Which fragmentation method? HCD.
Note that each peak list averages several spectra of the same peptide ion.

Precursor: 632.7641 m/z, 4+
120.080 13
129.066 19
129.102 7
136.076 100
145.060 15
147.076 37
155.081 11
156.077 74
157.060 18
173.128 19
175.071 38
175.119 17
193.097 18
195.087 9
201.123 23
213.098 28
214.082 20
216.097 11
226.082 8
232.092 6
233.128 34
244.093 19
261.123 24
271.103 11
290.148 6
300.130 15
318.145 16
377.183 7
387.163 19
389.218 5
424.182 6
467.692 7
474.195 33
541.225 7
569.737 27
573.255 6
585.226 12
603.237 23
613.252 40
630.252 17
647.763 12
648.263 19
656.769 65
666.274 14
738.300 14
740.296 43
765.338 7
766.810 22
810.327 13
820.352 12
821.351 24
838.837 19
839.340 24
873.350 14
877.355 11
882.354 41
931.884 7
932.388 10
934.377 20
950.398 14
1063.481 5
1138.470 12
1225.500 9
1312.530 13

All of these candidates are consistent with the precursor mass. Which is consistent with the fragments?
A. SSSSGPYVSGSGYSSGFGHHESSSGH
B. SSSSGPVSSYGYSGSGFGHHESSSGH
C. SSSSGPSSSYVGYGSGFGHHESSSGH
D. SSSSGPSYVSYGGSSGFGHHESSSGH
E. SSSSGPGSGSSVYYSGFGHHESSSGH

Candidate A, SSSSGPYVSGSGYSSGFGHHESSSGH. Series b and y, matched ions: 26 for A, 17 for B, 16 for C, 19 for D and 16 for E.

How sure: high
Explained peaks: 120.080 imm F, 136.076 imm Y, 145.060 int(SG), 147.076 a2, 155.081 int(GP), 156.077 y1, 157.060 b2-H2O, 175.071 b2, 195.087 y2-H2O, 213.098 y2, 214.082 int(SSG-H2O), 232.092 int(SSG), 233.128 int(PY-CO), 244.093 b3-H2O, 261.123 int(PY), 300.130 y3, 318.145 int(GPY), 387.163 y4, 467.692 y9++, 474.195 y5, 541.225 y10++, 569.737 y11++, 585.226 y6-H2O, 603.237 y6, 613.252 y12++, 647.763 y13-H2O++, 648.263 b7-H2O, 656.769 y13++, 666.274 b7, 738.300 y14++, 740.296 y7, 765.338 b8, 766.810 y15++, 810.327 y16++, 838.837 y17++, 839.340 y17++ iso1, 873.350 y18-H2O++, 877.355 y8, 882.354 y18++, 931.884 y19++, 932.388 y19++ iso1, 934.377 y9, 1138.470 y11, 1225.500 y12, 1312.530 y13